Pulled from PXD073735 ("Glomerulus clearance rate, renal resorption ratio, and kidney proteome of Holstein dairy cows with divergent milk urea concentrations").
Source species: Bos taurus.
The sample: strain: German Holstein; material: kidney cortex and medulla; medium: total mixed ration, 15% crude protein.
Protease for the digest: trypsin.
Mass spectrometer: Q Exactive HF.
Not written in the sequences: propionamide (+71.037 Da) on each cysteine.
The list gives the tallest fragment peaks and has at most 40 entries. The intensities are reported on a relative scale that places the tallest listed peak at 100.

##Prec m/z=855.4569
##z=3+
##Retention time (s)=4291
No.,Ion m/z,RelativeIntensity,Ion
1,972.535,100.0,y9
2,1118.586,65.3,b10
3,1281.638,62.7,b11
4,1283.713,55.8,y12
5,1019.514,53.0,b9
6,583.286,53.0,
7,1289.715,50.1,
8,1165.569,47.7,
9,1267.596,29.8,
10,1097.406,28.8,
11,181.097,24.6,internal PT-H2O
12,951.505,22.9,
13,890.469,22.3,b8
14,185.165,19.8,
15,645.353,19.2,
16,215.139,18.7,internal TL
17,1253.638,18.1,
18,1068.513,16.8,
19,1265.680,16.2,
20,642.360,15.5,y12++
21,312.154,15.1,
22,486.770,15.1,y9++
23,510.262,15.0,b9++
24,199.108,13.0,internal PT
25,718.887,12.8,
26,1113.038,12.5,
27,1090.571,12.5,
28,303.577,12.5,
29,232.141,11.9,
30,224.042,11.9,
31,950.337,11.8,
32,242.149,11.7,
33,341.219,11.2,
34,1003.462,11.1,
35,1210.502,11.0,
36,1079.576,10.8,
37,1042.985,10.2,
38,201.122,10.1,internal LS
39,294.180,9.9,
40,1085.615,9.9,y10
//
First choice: RLLSSAFDEVYPTLPTDVQTAIK (0.90)
Modified residues: none
Chemical formula: C116H186N28O37
Precursor mass error: -1.8 ppm
Explained intensity: 49%
From protein: Importin 5 (IPO5, A0ABI0P597)
Residues: 68-90
Taxon: Bos taurus
Neutral mass: 2563.349 Da
Order not shown by the fragments: R1-D8, P12-T13, P15-K23